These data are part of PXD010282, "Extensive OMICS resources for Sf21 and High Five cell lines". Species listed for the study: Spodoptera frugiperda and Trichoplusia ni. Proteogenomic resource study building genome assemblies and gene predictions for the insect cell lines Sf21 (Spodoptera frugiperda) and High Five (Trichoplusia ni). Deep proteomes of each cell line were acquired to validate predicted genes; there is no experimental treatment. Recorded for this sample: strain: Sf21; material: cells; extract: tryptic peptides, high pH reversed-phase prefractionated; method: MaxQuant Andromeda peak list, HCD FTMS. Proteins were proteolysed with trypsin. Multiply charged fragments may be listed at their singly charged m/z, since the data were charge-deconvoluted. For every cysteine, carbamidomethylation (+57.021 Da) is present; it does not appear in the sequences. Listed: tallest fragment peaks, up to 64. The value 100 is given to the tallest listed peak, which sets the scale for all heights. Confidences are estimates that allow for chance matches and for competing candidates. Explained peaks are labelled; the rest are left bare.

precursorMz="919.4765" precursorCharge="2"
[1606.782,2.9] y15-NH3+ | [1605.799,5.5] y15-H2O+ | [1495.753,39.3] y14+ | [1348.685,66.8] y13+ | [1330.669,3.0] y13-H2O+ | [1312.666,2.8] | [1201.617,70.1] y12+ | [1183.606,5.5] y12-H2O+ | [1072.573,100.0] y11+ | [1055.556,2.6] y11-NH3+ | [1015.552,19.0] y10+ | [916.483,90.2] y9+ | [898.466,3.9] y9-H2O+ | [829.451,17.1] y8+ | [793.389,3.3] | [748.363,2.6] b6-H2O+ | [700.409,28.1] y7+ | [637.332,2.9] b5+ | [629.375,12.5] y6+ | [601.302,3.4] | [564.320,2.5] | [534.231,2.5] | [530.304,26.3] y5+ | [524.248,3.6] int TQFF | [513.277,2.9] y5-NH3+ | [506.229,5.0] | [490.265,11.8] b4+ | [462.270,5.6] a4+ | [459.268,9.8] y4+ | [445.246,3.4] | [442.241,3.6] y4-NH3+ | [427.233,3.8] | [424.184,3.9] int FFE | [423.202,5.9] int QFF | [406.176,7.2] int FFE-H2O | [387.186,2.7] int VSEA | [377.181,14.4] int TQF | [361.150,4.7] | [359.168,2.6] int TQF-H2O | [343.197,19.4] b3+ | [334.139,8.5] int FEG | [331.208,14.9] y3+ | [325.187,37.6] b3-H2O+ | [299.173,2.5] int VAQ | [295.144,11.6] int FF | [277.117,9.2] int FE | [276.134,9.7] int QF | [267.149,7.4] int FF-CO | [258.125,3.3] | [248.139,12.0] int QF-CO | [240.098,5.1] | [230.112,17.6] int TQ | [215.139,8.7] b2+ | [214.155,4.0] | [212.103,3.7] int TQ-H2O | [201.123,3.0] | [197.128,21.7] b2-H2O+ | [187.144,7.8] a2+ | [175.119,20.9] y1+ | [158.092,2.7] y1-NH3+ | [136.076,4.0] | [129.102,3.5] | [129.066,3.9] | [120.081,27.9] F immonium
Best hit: LTQFFEGVSEAVAQGVR, 0.99
Mods: none
Calculated mass: 1836.9370 Da
Precursor mass error: +0.8 ppm
Explained intensity: 93%
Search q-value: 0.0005
Measured neutral mass: 1836.938 Da
Residues the ladder does not order: L1-T2, G15-V16